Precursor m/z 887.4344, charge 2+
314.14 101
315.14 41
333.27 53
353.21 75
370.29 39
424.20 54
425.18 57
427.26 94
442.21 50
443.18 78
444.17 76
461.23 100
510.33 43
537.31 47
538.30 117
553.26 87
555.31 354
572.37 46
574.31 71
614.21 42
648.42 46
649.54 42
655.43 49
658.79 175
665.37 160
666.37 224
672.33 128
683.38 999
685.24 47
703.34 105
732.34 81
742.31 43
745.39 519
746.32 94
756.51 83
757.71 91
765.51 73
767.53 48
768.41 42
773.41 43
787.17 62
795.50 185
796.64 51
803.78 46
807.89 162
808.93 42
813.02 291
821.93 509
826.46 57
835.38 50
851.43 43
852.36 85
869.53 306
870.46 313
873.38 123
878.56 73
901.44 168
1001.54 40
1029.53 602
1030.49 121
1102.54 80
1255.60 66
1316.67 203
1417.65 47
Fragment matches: y6 at 648.42 | y7 at 745.39 | y8 at 873.38 | y10 at 1102.54 | y12 at 1417.65 | b5 at 672.33 | b6 at 773.41 | b7 at 901.44 | b8 at 1029.53 | b10 at 1255.60 | b14²⁺ at 821.93 | b5-NH3 at 655.43 | b14-H2O²⁺ at 813.02 | b13-H2O²⁺ or b6-NH3 at 756.51 | parent-H2O²⁺ at 878.56 | y7 M+1 at 746.32 | b8 M+1 at 1030.49
Likeliest peptide: TVRWETQQPEC(cam)GGIL, probability 99%
Modified residues: carbamidomethylation on C11; Formula: C76H120N22O25S; Precursor mass error: +1.5 ppm; Share of listed intensity explained: 36%; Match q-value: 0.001; From protein: Cubilin (CUBN, O60494); Location: 580-594; Organism: Homo sapiens; Order taken from the database: T1-R3, W4-E5, C11-I14

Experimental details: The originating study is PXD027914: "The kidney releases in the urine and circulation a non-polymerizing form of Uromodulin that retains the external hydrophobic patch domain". Organism(s): Homo sapiens. Sample details: method: Orbitrap Fusion Lumos, chymotrypsin digest, CID. Protease: chymotrypsin. Fragmentation: CID. Fragment m/z values are accurate only to about 0.5.